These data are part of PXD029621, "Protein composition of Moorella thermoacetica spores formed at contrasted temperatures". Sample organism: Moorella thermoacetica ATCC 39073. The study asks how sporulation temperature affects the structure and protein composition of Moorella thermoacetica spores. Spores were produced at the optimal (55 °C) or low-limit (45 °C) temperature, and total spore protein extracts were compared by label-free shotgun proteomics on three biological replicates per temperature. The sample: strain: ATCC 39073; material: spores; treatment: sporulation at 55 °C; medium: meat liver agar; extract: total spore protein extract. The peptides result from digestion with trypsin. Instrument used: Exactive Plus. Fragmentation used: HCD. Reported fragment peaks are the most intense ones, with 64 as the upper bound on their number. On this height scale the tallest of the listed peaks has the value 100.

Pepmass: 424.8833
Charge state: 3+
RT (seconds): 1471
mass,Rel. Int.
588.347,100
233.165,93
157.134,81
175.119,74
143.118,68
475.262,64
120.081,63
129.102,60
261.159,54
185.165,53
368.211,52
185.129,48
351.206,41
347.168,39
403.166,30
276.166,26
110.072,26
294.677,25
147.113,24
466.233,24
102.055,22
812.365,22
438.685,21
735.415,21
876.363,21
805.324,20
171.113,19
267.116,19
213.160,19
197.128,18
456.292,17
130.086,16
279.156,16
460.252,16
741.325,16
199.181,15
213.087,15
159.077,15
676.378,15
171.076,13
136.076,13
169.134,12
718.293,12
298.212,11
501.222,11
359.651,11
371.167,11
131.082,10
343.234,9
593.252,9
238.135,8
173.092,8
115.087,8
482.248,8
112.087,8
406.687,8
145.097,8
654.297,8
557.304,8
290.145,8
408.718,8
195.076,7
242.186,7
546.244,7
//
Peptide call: ALLVASGDM[Oxidation]SHR, probability 99%
PTMs: oxidation on M9; Elemental formula: C52H89N17O18S; Calculated monoisotopic mass: 1271.6292 Da; Intensity explained: 27%; Cleavages seen: 7 of 11; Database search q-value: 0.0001; Measured neutral mass: 1271.628 Da
Ions assigned: 157.13 a2, 175.12 y1, 185.13 b2, 403.17 y7²⁺, 110.07 immonium H, 812.37 y8-CH4SO, 438.69 y8²⁺, 876.36 y8, 805.32 y7, 741.33 y7-CH4SO, 718.29 y6, 298.21 b3, 359.65 y6²⁺, 371.17 y7-CH4SO²⁺, 482.25 y4-CH4SO, 112.09 immonium R-NH3, 406.69 y8-CH4SO²⁺, 654.30 y6-CH4SO, 546.24 y4
Probable second peptide in the scan: LFLKGDR, 2+, precursor 424.75. Ions: 261.16 b2, 290.15 y2, 347.17 y3, 475.26 y4, 588.35 y5, 735.42 y6